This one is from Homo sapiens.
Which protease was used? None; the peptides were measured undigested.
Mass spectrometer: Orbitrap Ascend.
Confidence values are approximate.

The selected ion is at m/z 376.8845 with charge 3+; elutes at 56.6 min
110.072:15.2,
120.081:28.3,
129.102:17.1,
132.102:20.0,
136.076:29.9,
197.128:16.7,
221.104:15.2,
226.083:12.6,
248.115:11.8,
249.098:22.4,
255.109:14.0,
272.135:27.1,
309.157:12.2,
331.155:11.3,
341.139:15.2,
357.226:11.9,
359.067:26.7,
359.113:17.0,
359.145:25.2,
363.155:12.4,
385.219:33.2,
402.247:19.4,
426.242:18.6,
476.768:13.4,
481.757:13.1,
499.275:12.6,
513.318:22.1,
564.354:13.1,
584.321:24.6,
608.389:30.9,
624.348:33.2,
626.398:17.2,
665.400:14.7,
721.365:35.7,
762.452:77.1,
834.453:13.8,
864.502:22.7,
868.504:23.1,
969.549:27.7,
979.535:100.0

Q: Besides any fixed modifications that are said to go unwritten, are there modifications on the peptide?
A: No modification to report.

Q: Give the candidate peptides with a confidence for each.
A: DRLKLQNEL (high, 99%)

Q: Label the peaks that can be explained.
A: b(8)-H2O (979.54); b(3) (385.22); b(5)-H2O (608.39); b(2) (272.14); b(7) (868.50); b(4) (513.32); y(1) (132.10); b(7)-NH3++ (426.24); b(5) (626.40); b(2)-NH3 (255.11); b(8)++ (499.28); a(3) (357.23)

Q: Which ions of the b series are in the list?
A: b2, b3, b4, b5, b7 and b8.

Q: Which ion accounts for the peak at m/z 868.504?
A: Assignment for m/z 868.504: b(7), i.e. the first 7 residues (DRLKLQN), charge 1+.